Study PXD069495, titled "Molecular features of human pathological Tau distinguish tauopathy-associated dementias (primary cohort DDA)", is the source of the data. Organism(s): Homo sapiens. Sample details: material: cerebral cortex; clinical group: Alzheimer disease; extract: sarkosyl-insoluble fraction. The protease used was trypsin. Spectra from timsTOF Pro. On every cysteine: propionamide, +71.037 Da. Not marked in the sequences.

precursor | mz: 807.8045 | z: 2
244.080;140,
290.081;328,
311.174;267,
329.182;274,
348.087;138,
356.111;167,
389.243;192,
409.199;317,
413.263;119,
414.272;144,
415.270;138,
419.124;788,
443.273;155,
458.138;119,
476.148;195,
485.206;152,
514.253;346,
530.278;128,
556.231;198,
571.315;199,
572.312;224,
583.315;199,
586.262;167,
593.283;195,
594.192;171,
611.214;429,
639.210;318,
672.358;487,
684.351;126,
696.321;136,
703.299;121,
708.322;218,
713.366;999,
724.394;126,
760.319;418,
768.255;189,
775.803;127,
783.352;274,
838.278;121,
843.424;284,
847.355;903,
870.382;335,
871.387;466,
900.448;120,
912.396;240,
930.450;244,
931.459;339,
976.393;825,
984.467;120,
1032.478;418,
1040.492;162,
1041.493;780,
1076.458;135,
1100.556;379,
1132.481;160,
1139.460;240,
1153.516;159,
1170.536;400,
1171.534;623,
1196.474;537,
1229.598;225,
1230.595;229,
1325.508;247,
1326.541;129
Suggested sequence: CDEGYESGFM[Oxidation]MMK [65%] / CDEGYESGFMM[Oxidation]MK [20%] / CDEGYESGFMMM[Oxidation]K [15%]
Precursor neutral mass: 1613.594 Da
Annotated peaks for the leading candidate:
* 847.36 = y7
* 976.39 = y8
* 419.12 = b3
* 1196.47 = y10
* 611.21 = a5
* 760.32 = y6
* 290.08 = b2
* 639.21 = b5
* 409.20 = y3
* 783.35 = y7-CH4SO
* 1325.51 = y11
* 1139.46 = y9
* 912.40 = y8-CH4SO
* 556.23 = y4
* 476.15 = b4
* 768.26 = b6
* 1132.48 = y10-CH4SO
* 696.32 = y6-CH4SO
* 775.80 = precursor-CH4SO++
* 703.30 = y5
* 458.14 = b4-H2O
Likely co-fragmented peptide: TSPVEGLSGNPADLEK (2+, m/z 807.41): y3 389.24, b5 514.25, y6 672.36, y8 843.42, y9 930.45, y11 1100.56, y12 1229.60